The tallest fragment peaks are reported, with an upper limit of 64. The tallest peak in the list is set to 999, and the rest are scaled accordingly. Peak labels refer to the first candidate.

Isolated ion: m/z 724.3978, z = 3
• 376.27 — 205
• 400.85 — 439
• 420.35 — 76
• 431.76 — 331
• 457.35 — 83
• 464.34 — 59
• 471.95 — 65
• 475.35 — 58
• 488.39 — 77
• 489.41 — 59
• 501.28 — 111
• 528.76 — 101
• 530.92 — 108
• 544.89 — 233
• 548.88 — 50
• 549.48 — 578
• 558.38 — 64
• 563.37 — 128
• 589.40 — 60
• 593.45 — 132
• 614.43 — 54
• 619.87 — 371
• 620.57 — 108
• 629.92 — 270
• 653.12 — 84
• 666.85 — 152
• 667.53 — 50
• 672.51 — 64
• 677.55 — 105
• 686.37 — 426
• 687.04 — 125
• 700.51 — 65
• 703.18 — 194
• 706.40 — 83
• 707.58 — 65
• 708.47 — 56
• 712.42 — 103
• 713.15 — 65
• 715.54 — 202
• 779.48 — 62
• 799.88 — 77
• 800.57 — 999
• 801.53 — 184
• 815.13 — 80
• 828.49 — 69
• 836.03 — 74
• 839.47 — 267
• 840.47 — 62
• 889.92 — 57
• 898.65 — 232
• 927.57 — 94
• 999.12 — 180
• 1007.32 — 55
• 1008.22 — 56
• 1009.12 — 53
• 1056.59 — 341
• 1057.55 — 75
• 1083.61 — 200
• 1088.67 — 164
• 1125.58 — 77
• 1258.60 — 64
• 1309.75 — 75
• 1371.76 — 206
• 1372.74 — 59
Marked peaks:
- y4, 501.28
- y5, 614.43
- y7, 839.47
- y7++, 420.35
- y9, 1083.61
- y11, 1309.75
- y12++, 713.15
- b5++, 431.76
- b6++, 488.39
- b7, 1088.67
- b7++, 544.89
- b8++, 593.45
- b9++, 666.85
- b10++, 715.54
- b11++, 779.48
- b12++, 836.03
- b15++, 999.12
- b10-H2O++, 706.40
- y7 M+1, 840.47
Interpretation: [TMT6plex]-TRYPDLLPFPQIPNDR
Reliability: almost certain, 99%
Other contenders: nothing close
Theoretical neutral mass: 2170.1738 Da; Intensity explained: 27%; Backbone bonds with an ion: 10 of 15; Source protein: Sacsin (SACS, Q9NZJ4); Protein positions: 4536-4551; Species: Homo sapiens; Order not shown by the fragments: T1-P4, P13-D15

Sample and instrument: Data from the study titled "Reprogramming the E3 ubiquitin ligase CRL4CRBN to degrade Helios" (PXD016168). The sample under study is from Homo sapiens. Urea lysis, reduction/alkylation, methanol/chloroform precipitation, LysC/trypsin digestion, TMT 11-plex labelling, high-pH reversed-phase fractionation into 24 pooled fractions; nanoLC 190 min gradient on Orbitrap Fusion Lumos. Sample conditions: run type: fraction series; strain: Jurkat; material: cells; health: T-cell acute lymphoblastic leukemia cell line; time: 4 hours; tmt channels: vehicle (DMSO) x3, ALV1 1 µM, ALV2 1 µM; fraction: 8. Protease for the digest: trypsin. Spectra were acquired by CID fragmentation; the instrument was Orbitrap Fusion Lumos. The fragment scans are low resolution (about ±0.5 m/z).